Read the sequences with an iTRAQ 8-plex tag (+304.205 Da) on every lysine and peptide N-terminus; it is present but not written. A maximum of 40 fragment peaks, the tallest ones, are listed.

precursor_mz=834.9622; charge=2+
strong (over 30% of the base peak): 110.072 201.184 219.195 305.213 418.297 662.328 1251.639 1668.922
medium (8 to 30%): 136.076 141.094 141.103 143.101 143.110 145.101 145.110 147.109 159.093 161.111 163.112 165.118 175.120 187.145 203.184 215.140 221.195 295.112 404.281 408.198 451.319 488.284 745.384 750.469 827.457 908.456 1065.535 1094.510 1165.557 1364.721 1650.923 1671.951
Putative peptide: ISVSSEQLAQFR
Estimated confidence: 0.55
Close rivals: none in contention
Neutral mass: 1667.910 Da
Peak assignments:
  175.120 y1
  305.213 whole tag
  418.297 b1
  1065.535 y9
  1251.639 y11
  1668.922 precursor

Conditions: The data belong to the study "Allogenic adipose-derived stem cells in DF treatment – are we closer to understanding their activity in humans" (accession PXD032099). This one is from Homo sapiens. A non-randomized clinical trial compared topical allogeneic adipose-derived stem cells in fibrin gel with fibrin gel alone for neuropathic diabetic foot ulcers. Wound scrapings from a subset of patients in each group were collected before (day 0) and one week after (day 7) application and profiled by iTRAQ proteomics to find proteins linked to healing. Sample conditions: material: wound scraping; clinical group: neuropathic diabetic foot ulcer. Digestion protease: trypsin. The mass spectrometer was Q Exactive. Fragment peaks have been charge-reduced to 1+ wherever their charge could be determined.